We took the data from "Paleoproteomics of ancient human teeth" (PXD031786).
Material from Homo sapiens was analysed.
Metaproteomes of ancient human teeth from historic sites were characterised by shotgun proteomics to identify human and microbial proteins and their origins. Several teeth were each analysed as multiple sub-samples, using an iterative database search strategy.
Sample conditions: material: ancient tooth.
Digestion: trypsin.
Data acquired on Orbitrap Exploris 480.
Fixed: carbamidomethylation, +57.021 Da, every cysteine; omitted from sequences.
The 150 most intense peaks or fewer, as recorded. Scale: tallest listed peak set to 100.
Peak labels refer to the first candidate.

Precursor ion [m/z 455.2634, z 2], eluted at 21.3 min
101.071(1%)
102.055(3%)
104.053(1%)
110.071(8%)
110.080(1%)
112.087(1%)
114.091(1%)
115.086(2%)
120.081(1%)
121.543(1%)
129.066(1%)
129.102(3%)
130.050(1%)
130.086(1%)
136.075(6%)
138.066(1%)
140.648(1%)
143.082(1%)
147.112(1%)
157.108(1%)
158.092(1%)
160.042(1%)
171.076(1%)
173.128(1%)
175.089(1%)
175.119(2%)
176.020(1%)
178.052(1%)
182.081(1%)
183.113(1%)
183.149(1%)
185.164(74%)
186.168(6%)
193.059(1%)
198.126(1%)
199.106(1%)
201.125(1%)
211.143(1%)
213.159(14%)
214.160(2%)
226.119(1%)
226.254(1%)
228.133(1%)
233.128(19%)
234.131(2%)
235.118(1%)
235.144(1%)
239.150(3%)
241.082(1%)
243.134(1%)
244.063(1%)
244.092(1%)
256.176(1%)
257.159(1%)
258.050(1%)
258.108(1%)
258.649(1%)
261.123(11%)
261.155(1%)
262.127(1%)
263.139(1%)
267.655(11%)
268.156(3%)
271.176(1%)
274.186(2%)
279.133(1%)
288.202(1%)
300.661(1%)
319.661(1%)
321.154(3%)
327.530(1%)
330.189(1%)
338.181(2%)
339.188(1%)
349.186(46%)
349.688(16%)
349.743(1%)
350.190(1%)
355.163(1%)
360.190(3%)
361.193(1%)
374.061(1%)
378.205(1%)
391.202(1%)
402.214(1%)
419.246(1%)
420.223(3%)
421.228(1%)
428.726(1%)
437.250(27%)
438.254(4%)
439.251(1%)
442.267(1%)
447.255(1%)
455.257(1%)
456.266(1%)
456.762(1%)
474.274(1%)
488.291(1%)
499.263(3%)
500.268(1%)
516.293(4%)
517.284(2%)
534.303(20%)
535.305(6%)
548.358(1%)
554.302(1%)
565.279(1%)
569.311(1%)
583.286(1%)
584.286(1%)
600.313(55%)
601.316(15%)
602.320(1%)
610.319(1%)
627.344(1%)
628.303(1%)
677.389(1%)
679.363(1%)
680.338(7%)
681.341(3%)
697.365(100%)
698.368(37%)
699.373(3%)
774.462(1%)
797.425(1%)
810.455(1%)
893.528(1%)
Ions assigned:
* 182.081 = y1+
* 338.181 = y2+
* 437.250 = y3+
* 600.313 = y4+
* 300.661 = y4++
* 697.365 = y5+
* 349.186 = y5++
* 810.455 = y6+
* 213.159 = b2+
* 321.154 = y2-NH3+
* 420.223 = y3-NH3+
* 583.286 = y4-NH3+
* 680.338 = y5-NH3+
* 185.164 = a2+
* 183.149 = int. IP-CO
* 211.143 = int. IP
* 233.128 = int. PY-CO
* 235.144 = int. YV-CO
* 256.176 = int. VR
* 261.123 = int. PY
* 263.139 = int. YV
* 360.190 = int. PYV
* 516.293 = int. PYVR
* 112.087 = imm R-NH3
* 136.075 = imm Y
* 186.168 = a2+ M+1
* 214.160 = b2+ M+1
* 234.131 = int. PY-CO M+1
* 262.127 = int. PY M+1
* 339.188 = y2+ M+1
* 349.688 = y5++ M+1
* 350.190 = y5++ M+2
* 361.193 = int. PYV M+1
* 421.228 = y3-NH3+ M+1
* 438.254 = y3+ M+1
* 584.286 = y4-NH3+ M+1
* 601.316 = y4+ M+1
* 602.320 = y4+ M+2
* 681.341 = y5-NH3+ M+1
* 698.368 = y5+ M+1
* 699.373 = y5+ M+2
Suggested sequence: VIPYVRY
Chance of being right: 98%
Mods: none | Mass error: +0.3 ppm | Explained intensity: 80% | Backbone bonds with an ion: 6 of 6 | From protein: Alpha-S2-casein (CSN1S2, P02663) | Residues: 215-221 | Neutral mass: 908.512 Da | Specificity: one end was not made by the enzyme